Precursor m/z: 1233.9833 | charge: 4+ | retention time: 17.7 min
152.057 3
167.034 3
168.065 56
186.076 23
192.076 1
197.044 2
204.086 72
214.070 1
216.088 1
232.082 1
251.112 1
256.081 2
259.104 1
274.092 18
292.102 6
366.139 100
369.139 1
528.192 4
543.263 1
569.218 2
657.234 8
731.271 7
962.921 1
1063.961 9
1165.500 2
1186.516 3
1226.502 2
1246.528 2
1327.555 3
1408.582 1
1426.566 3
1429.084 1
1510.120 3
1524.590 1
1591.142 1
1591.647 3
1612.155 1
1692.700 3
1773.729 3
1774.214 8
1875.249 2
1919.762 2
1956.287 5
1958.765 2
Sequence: no peptide assigned
Observed mass: 4931.904 Da

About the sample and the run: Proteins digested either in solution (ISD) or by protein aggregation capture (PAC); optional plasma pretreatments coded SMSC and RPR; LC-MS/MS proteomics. Digested with trypsin. MS/MS fragmentation: HCD.